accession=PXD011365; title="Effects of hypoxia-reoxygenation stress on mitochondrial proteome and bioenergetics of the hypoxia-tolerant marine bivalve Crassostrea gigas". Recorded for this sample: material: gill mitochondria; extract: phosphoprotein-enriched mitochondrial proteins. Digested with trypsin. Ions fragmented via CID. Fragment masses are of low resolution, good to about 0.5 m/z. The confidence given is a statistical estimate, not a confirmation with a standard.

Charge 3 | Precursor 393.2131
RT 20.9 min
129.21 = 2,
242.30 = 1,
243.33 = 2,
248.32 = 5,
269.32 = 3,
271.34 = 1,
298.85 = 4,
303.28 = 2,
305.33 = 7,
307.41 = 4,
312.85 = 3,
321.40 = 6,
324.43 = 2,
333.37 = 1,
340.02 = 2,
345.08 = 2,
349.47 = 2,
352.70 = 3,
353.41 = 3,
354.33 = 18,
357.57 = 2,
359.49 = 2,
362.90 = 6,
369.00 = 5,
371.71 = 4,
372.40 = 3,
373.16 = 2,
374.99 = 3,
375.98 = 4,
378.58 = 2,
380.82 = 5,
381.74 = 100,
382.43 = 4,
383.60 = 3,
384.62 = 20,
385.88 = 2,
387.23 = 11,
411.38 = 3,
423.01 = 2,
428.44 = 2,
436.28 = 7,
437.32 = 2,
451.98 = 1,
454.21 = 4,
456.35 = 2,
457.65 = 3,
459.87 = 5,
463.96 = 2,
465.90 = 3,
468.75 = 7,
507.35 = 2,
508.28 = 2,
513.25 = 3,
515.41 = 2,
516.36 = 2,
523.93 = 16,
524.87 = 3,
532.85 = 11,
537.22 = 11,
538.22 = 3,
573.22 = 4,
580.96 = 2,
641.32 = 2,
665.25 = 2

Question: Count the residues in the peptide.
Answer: 11 amino acid residues.

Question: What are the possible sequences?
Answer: IKDVGQTMASK, 0.99

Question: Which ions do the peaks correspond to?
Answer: 523.93 (y10-H2O++); 537.22 (y5); 532.85 (y10++); 387.23 (precursor-H2O+++); 305.33 (y3); 436.28 (y4); 269.32 (y5++); 538.22 (y5 isotope); 513.25 (b5); 411.38 (y8++); 456.35 (b4)

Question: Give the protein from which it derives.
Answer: Thioredoxin domain-containing protein (A0A8W8KCH7), residues 269 to 279 (shared; other genes: 2).

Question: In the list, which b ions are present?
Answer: b4 and b5.

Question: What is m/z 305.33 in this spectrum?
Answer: The identity of the m/z 305.33 peak is y3: the last 3 residues (ASK), charge 1+.

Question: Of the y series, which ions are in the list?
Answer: y3, y4, y5, y8 and y10.